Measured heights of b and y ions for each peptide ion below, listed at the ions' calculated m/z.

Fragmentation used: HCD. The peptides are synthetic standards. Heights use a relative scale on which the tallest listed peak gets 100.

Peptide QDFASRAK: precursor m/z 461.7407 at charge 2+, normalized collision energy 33
	461.283,100 = y4
	532.320,56 = y5
	679.389,47 = y6
	388.688,19 = b7(2+)
	794.416,17 = y7
	147.113,11 = y1
	340.198,10 = y6(2+)
	244.093,9 = b2
	374.251,6 = y3
	218.150,5 = y2
	266.664,4 = y5(2+)
	353.169,3 = b6(2+)
	397.711,3 = y7(2+)
	391.161,2 = b3

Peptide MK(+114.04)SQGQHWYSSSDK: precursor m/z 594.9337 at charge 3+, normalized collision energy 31
	705.308,100 = y12(2+)
	826.377,31 = y13(2+)
	686.299,28 = y6
	872.378,25 = y7
	505.222,16 = y8(2+)
	523.236,14 = y5
	147.113,12 = y1
	374.186,12 = b2
	597.762,10 = y10(2+)
	1009.437,9 = y8
	456.211,8 = b7(2+)
	774.356,7 = b6
	262.140,6 = y2
	436.204,6 = y4
	349.172,5 = y3
	661.792,5 = y11(2+)
	717.815,5 = b11(2+)
	911.415,5 = b7
	1194.517,5 = y10
	461.218,4 = b3
	549.251,4 = b8(2+)
	818.844,3 = b13(2+)
	569.252,2 = y9(2+)
	630.783,2 = b9(2+)
	646.298,2 = b5
	761.331,2 = b12(2+)
	323.652,1 = b5(2+)
	436.693,1 = y7(2+)

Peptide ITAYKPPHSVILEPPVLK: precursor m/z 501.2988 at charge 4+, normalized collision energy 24
	553.371,100 = y5
	604.345,94 = b11(2+)
	277.189,67 = y5(2+)
	660.887,49 = b12(2+)
	547.803,44 = b10(2+)
	725.409,33 = b13(2+)
	456.318,26 = y4
	215.139,13 = b2
	682.413,12 = y6
	498.269,9 = b9(2+)
	596.685,9 = y16(3+)
	483.942,6 = b13(3+)
	630.368,6 = y17(3+)
	795.497,6 = y7
	260.197,4 = y2
	147.113,3 = y1
	403.233,3 = b11(3+)
	449.239,3 = b4
	359.265,2 = y3
	398.252,2 = y7(2+)
	440.927,2 = b12(3+)
	577.334,2 = b5
	713.427,2 = y13(2+)
	777.474,2 = y14(2+)
	228.663,1 = y4(2+)
	286.176,1 = b3
	619.361,1 = b17(3+)

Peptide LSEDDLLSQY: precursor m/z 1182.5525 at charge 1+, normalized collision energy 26
	673.304,100 = b6
	786.388,60 = b7
	560.220,49 = b5
	1001.479,22 = b9
	873.420,19 = b8
	510.256,14 = y4
	397.172,11 = y3
	445.193,11 = b4
	310.140,10 = y2
	623.340,8 = y5
	201.123,3 = b2
	330.166,2 = b3
	738.367,2 = y6
	982.436,1 = y8

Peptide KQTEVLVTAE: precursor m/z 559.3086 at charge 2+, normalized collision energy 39
	148.060,100 = y1
	219.098,61 = y2
	699.404,56 = b6
	586.320,49 = b5
	798.472,13 = b7
	487.251,12 = b4
	320.145,10 = y3
	257.161,8 = b2
	358.208,6 = b3
	350.205,2 = b6(2+)
	450.263,2 = b8(2+)
	899.520,2 = b8

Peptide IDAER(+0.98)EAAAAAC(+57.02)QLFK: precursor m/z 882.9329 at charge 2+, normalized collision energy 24
	908.466,100 = y8
	837.429,99 = y7
	979.503,81 = y9
	1050.540,71 = y10
	766.392,70 = y6
	1179.583,59 = y11
	695.354,37 = y5
	429.198,30 = b4
	294.181,27 = y2
	857.400,20 = b8
	928.437,20 = b9
	586.283,16 = b5
	786.363,16 = b7
	999.474,15 = b10
	147.113,13 = y1
	715.326,13 = b6
	300.155,12 = b3
	407.265,12 = y3
	1336.668,12 = y12
	535.324,11 = y4
	668.838,11 = y12(2+)
	768.877,9 = y14(2+)
	229.118,8 = b2
	1070.511,7 = b11
	733.359,6 = y13(2+)
	1471.685,4 = b14
	500.241,3 = b10(2+)
	736.346,3 = b14(2+)
	679.804,2 = b13(2+)
	1230.542,2 = b12
	1358.600,2 = b13
	1465.710,2 = y13
	1618.753,2 = b15
	809.880,1 = b15(2+)
	826.391,1 = y15(2+)

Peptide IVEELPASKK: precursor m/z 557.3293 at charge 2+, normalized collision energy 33
	901.499,100 = y8
	530.330,76 = y5
	213.160,35 = b2
	772.456,26 = y7
	643.414,24 = y6
	1000.567,22 = y9
	471.245,11 = b4
	500.787,10 = y9(2+)
	362.240,9 = y3
	342.202,7 = b3
	275.208,5 = y2
	451.253,5 = y8(2+)
	147.113,4 = y1
	433.277,3 = y4
	265.668,2 = y5(2+)
	584.329,1 = b5

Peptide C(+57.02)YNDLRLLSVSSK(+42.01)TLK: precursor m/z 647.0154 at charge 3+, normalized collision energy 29
	808.473,100 = y14(2+)
	693.938,60 = y12(2+)
	705.414,38 = y6
	891.515,38 = y8
	890.004,29 = y15(2+)
	751.451,25 = y13(2+)
	147.113,16 = y1
	411.682,14 = b6(2+)
	468.224,14 = b7(2+)
	324.101,12 = b2
	935.440,12 = b7
	260.197,9 = y2
	524.766,9 = b8(2+)
	1135.556,8 = b9
	553.171,5 = b4
	618.382,5 = y5
	637.396,5 = y11(2+)
	438.144,4 = b3
	822.356,4 = b6
	1048.524,4 = b8
	568.282,3 = b9(2+)

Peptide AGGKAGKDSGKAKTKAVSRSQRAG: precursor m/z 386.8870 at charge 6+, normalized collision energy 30
	466.257,100 = y9(2+)
	580.828,47 = y11(2+)
	530.305,39 = y10(2+)
	582.990,31 = y17(3+)
	544.648,27 = y16(3+)
	680.394,25 = y13(2+)
	430.738,24 = y8(2+)
	515.638,18 = y15(3+)
	644.876,17 = y12(2+)
	381.204,14 = y7(2+)
	431.236,14 = y4
	314.182,13 = b4
	453.932,10 = y13(3+)
	496.630,8 = y14(3+)
	644.696,8 = y19(3+)
	129.066,6 = b2
	387.555,6 = y11(3+)
	518.268,6 = y5
	625.689,4 = y18(3+)
	668.375,4 = y20(3+)

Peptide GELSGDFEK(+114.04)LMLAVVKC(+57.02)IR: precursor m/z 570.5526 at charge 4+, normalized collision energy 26
	698.380,100 = y17(3+)
	660.685,83 = y16(3+)
	187.071,28 = b2
	631.674,28 = y15(3+)
	601.859,11 = y10(2+)
	545.317,10 = y9(2+)
	300.155,5 = b3
	479.797,5 = y8(2+)
	612.667,5 = y14(3+)
	574.325,4 = y13(3+)
	787.449,4 = y12(2+)
	845.503,4 = y7
	423.255,3 = y7(2+)
	774.465,3 = y6
	860.984,3 = y13(2+)
	947.008,3 = y15(2+)
	990.524,3 = y16(2+)
	448.234,2 = y3
	722.928,2 = y11(2+)

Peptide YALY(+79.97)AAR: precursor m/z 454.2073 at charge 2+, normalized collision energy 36
	673.307,100 = y5
	744.344,84 = y6
	560.223,80 = y4
	175.119,38 = y1
	235.108,28 = b2
	317.193,22 = y3
	337.157,15 = y5(2+)
	246.156,10 = y2
	372.676,2 = y6(2+)
	348.192,1 = b3

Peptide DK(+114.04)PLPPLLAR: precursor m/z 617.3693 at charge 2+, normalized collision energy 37
	876.567,100 = y8
	666.430,41 = y6
	333.719,13 = y6(2+)
	175.119,7 = y1
	358.172,6 = b2
	569.377,6 = y5
	779.514,5 = y7
	285.192,2 = y5(2+)
	359.240,1 = y3

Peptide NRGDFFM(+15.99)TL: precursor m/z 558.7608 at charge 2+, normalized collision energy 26
	884.372,100 = b7
	737.337,99 = b6
	233.150,67 = y2
	442.690,35 = b7(2+)
	590.268,30 = b5
	443.200,24 = b4
	493.213,20 = b8(2+)
	985.420,18 = b8
	527.253,16 = y4
	369.172,13 = b6(2+)
	132.102,12 = y1
	380.185,10 = y3
	271.151,5 = b2

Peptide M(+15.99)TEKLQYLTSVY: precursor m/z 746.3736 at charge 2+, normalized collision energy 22
	512.263,100 = b8(2+)
	562.786,84 = b9(2+)
	1023.518,60 = b8
	281.150,52 = y2
	1124.566,44 = b9
	606.302,36 = b10(2+)
	910.434,36 = b7
	1211.598,36 = b10
	469.229,28 = y4
	747.371,28 = b6
	368.182,24 = y3
	455.721,24 = b7(2+)
	182.081,20 = y1
	655.837,20 = b11(2+)
	582.313,16 = y5
	249.090,12 = b2
	619.312,12 = b5
	506.228,8 = b4
	745.377,8 = y6
	378.133,4 = b3
	1310.666,4 = b11